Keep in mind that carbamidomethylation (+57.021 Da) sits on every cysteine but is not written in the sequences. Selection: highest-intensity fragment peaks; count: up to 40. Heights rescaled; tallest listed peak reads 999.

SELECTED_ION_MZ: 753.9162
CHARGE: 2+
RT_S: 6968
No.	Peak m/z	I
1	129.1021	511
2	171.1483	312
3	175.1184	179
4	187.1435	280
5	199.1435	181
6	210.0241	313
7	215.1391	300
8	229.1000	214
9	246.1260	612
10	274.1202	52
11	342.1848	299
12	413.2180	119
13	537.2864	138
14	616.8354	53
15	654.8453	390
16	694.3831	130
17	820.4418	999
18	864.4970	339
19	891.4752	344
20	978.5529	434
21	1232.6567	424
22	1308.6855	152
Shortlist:
#1 VVSDKNGLALTFSR: 90%
Chemical formula: C66H111N19O21 | Theoretical neutral mass: 1505.8202 Da | Cleavages seen: 4 of 13 | Taxon: Pseudomonas putida | Observed mass: 1505.818 Da | Stretches of unproven order: S3-N6, G7-L8, A9-S13
Matched peaks:
- 171.1483: a2
- 175.1184: y1
- 199.1435: b2
- 654.8453: y12++
- 694.3831: y6
- 864.4970: y8
- 1308.6855: y12

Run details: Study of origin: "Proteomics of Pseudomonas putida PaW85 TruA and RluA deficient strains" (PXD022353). The sample under study is from Pseudomonas putida KT2440. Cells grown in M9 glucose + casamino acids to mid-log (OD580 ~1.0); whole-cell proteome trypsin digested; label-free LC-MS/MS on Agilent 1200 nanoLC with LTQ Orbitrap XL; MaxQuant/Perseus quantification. Conditions of this sample: strain: PaW85 (KT2440 isogenic); material: whole cells; genotype: wild type; medium: M9 glucose + casamino acids; time: mid-log phase. Protease for the digest: trypsin. Data were collected on LTQ Orbitrap XL.